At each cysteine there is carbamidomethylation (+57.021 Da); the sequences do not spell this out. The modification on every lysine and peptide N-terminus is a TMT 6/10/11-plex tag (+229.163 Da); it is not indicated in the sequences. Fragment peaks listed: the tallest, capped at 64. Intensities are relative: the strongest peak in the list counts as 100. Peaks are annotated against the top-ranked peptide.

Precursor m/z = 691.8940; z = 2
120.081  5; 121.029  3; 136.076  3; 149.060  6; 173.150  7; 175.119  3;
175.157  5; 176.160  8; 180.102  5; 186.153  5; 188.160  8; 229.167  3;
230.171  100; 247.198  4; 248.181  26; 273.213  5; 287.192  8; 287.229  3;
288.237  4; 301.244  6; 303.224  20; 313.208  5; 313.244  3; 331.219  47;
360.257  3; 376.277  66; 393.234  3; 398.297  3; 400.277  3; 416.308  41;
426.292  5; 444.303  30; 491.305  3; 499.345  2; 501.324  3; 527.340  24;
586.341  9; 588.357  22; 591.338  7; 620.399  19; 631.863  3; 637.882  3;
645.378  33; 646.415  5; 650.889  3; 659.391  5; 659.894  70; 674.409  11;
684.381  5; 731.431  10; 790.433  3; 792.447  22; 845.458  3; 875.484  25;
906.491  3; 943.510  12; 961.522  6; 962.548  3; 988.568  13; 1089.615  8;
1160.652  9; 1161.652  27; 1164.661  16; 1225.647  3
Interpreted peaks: y1 +K = 376.277, y2 +D = 491.305, y3 +P = 588.357, y4 +G = 645.378, y5 +F = 792.447, b1 +T = 331.219, b2 +I = 444.303, b3 +M[+15.9949] = 591.338, y6-CH4SO = 875.484, y7-CH4SO = 988.568, b2-H2O = 426.292, b3-CH4SO = 527.340, b4-CH4SO = 674.409, b5-CH4SO = 731.431, b7-CH4SO = 943.510, a1 = 303.224, a2 = 416.308, p-CH4SO++ = 659.894, Imm-F = 120.081, cleaved tag = 230.171
Putative IDs:
- TIM[+15.9949]FGPDK | 99%
Monoisotopic mass: 1381.7681 Da; Intensity explained: 68%; Bonds covered: 7 of 7; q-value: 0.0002; Observed mass: 1381.773 Da; Specificity: one end was not made by the enzyme

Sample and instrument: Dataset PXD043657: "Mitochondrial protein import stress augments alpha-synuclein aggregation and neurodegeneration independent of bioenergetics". In terms of species, the sample is from Mus musculus. Protease for the digest: trypsin. The instrument was Orbitrap Fusion Lumos.